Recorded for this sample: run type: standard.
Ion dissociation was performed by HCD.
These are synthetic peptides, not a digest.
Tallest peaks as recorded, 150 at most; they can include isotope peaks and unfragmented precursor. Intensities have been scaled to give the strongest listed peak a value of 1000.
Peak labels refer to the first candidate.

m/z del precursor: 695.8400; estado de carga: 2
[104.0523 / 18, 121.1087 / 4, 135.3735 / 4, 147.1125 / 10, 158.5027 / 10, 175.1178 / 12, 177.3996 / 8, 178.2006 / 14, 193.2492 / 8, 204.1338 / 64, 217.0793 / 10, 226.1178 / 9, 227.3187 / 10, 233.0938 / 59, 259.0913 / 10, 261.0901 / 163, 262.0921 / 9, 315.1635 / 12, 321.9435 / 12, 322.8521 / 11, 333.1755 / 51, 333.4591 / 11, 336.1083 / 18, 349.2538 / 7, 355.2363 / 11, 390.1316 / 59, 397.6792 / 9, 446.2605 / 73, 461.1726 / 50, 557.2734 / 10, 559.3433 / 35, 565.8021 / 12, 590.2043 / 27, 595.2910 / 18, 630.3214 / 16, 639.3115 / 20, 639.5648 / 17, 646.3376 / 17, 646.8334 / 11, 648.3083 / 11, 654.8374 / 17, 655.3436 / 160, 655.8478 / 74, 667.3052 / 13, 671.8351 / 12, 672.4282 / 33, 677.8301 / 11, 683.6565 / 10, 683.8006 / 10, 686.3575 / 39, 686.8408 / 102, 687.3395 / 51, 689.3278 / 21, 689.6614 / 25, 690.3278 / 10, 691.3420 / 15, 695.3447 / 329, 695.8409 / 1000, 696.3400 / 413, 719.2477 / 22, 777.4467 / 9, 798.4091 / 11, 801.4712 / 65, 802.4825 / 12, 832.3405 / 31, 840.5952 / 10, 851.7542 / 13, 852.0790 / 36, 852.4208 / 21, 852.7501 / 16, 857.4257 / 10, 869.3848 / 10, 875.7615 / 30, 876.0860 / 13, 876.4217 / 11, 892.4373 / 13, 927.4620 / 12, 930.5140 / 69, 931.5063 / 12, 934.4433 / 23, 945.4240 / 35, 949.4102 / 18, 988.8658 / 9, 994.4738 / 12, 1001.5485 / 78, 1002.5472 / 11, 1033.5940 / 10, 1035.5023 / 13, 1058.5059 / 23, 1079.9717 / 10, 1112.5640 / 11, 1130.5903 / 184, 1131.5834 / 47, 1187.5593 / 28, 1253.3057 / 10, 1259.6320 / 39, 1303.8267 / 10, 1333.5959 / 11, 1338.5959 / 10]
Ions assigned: 147.1125 y1+ | 204.1338 y2+ | 333.1755 y3+ | 446.2605 y4+ | 559.3433 y5+ | 672.4282 y6+ | 801.4712 y7+ | 930.5140 y8+ | 1001.5485 y9+ | 1130.5903 y10+ | 565.8021 y10++ | 1259.6320 y11+ | 630.3214 y11++ | 261.0901 b2+ | 390.1316 b3+ | 461.1726 b4+ | 590.2043 b5+ | 719.2477 b6+ | 832.3405 b7+ | 945.4240 b8+ | 1058.5059 b9+ | 1187.5593 b10+ | 315.1635 y3-H2O+ | 233.0938 a2+ | 686.8408 parent-H2O++ | 695.8409 parent++ | 259.0913 int EE | 104.0523 imm. M | 262.0921 b2+ M+1 | 687.3395 parent-H2O++ M+1 | 696.3400 parent++ M+1 | 1002.5472 y9+ M+1
Call: MEEAEELLLEGK
How sure: almost certain
Monoisotopic mass: 1389.6697 Da
Mass error: -3.1 ppm